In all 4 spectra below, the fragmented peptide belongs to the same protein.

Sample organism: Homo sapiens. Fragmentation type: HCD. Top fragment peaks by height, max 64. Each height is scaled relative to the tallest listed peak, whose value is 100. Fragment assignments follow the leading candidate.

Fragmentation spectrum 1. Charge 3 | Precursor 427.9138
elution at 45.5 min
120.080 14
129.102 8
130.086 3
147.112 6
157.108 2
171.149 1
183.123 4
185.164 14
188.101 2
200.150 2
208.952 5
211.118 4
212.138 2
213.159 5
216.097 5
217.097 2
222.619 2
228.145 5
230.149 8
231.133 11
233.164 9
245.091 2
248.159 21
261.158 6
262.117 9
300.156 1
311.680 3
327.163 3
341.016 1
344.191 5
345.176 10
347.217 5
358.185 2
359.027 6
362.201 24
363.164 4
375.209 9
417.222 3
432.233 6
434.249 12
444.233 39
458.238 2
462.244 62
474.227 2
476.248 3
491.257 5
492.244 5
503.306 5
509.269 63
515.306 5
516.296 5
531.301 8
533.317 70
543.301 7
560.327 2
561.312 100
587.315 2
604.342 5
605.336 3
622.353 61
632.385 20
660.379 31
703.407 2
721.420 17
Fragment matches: 120.080 -> Imm-F | 129.102 -> y1-H2O | 130.086 -> y1-NH3 | 147.112 -> y1 | 185.164 -> internal-VL-CO | 188.101 -> internal-NT-CO | 200.150 -> a2 | 211.118 -> b2-NH3 | 213.159 -> internal-VL | 216.097 -> internal-NT | 222.619 -> b4-H2O++ | 228.145 -> b2 | 230.149 -> y2-H2O | 231.133 -> y2-NH3 | 233.164 -> internal-LF-CO | 248.159 -> y2 | 261.158 -> internal-LF | 262.117 -> internal-FN | 311.680 -> y5++ | 344.191 -> y3-H2O | 345.176 -> y3-NH3 | 347.217 -> a3 | 358.185 -> b3-NH3 | 362.201 -> y3 | 363.164 -> internal-FNT | 375.209 -> b3 | 434.249 -> a4 | 444.233 -> b4-H2O | 462.244 -> b4 | 476.248 -> internal-LFNT | 491.257 -> y4-H2O | 492.244 -> y4-NH3 | 509.269 -> y4 | 533.317 -> a5 | 543.301 -> b5-H2O | 561.312 -> b5 | 604.342 -> y5-H2O | 622.353 -> y5 | 632.385 -> a6 | 660.379 -> b6 | 703.407 -> y6-H2O | 721.420 -> y6
Candidate sequences:
#1 RAFSVVLFNTK (very high, 99%)

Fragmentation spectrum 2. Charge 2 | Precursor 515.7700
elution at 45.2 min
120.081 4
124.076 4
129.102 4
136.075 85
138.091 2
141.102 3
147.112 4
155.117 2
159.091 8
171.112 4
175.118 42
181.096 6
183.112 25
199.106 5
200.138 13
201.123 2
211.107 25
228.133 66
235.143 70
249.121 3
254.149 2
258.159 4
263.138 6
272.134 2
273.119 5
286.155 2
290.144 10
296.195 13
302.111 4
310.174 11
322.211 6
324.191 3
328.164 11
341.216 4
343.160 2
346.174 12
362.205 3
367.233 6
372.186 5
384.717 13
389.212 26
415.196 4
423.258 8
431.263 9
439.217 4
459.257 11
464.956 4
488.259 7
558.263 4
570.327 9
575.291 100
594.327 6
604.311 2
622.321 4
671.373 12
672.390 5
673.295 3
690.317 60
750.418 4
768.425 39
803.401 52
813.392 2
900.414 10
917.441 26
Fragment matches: 159.091 -> Imm-W | 175.118 -> y1 | 200.138 -> a2 | 211.107 -> b2-NH3 | 228.133 -> b2 | 258.159 -> internal-WV-CO | 272.134 -> y2-H2O | 273.119 -> y2-NH3 | 286.155 -> internal-WV | 290.144 -> y2 | 302.111 -> internal-DW | 324.191 -> b3-NH3 | 341.216 -> b3 | 343.160 -> internal-NLD | 372.186 -> y3-NH3 | 389.212 -> y3 | 415.196 -> internal-LDW | 439.217 -> b4-NH3 | 558.263 -> y4-NH3 | 575.291 -> y4 | 673.295 -> y5-NH3 | 690.317 -> y5 | 803.401 -> y6 | 900.414 -> y7-NH3 | 917.441 -> y7
Candidate sequences:
#1 INLDWVDR (high, 90%)

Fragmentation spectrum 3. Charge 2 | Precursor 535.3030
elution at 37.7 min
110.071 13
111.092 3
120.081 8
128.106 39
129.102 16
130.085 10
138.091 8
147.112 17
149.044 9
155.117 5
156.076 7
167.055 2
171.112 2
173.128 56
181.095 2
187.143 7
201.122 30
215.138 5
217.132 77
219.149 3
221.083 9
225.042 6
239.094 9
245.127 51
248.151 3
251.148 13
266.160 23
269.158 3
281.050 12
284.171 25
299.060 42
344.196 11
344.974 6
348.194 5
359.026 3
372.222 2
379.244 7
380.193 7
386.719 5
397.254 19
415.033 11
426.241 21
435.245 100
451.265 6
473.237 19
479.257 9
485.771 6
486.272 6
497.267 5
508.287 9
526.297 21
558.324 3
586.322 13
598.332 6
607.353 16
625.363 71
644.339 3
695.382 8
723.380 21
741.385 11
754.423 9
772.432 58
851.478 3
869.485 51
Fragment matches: 110.071 -> Imm-H | 120.081 -> Imm-F | 129.102 -> y1-H2O | 130.085 -> y1-NH3 | 147.112 -> y1 | 173.128 -> a2 | 201.122 -> b2 | 217.132 -> internal-PF-CO | 245.127 -> internal-PF | 251.148 -> internal-LH | 266.160 -> y2-H2O | 284.171 -> y2 | 344.196 -> internal-PFV | 379.244 -> y3-H2O | 380.193 -> internal-ELH | 386.719 -> y6++ | 397.254 -> y3 | 426.241 -> y7-H2O++ | 435.245 -> y7++ | 473.237 -> internal-PFVE | 479.257 -> internal-VELH | 485.771 -> y8++ | 486.272 -> y8++ M+1 | 508.287 -> y4-H2O | 526.297 -> y4 | 586.322 -> internal-PFVEL | 607.353 -> y5-H2O | 625.363 -> y5 | 723.380 -> internal-PFVELH | 754.423 -> y6-H2O | 772.432 -> y6 | 851.478 -> y7-H2O | 869.485 -> y7
Candidate sequences:
#1 VTPFVELHK (very high, 99%)

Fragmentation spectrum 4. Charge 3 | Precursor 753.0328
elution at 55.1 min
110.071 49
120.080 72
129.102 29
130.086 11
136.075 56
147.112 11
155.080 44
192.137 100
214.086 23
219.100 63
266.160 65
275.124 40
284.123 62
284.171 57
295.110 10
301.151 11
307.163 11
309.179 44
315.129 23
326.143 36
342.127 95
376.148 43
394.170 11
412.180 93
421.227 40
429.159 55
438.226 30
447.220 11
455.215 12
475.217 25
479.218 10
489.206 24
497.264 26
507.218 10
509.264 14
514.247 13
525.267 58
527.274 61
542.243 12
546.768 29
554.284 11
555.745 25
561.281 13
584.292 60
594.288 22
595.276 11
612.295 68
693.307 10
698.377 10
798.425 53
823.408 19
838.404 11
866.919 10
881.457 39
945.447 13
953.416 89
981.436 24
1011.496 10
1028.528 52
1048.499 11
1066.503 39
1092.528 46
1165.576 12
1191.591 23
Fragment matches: 110.071 -> Imm-H | 120.080 -> Imm-F | 129.102 -> y1-H2O | 130.086 -> y1-NH3 | 136.075 -> Imm-Y | 147.112 -> y1 | 155.080 -> b2 | 266.160 -> y2-H2O | 275.124 -> internal-HH | 284.123 -> b3 | 284.171 -> y2 | 295.110 -> internal-FM[Oxidation] | 315.129 -> internal-GEQ | 342.127 -> internal-PED | 394.170 -> b4-H2O | 412.180 -> b4 | 421.227 -> y3 | 429.159 -> internal-SPED | 455.215 -> internal-PEDI | 525.267 -> b5 | 546.768 -> y8++ | 554.284 -> internal-PEDIV | 584.292 -> y4 | 594.288 -> b6-H2O | 595.276 -> b6-NH3 | 612.295 -> b6 | 798.425 -> y6 | 823.408 -> y13++ | 838.404 -> b8 | 866.919 -> y14++ | 881.457 -> y7-CH4SO | 945.447 -> y7 | 953.416 -> b9 | 1028.528 -> y8-CH4SO | 1048.499 -> b10-H2O | 1066.503 -> b10 | 1092.528 -> y8 | 1165.576 -> b11 | 1191.591 -> y9
Candidate sequences:
#1 PGEQISPEDIVFM[Oxidation]TIYHHK (very high, 99%)

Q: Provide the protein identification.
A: Isopentenyl-diphosphate delta-isomerase 2 (IDI2, Q9BXS1).

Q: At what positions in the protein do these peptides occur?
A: INLDWVDR (4-11), RAFSVVLFNTK (52-62), PGEQISPEDIVFMTIYHHK (119-137), VTPFVELHK (215-223).

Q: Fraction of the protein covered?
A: 21%, that is 47 of 227 residues.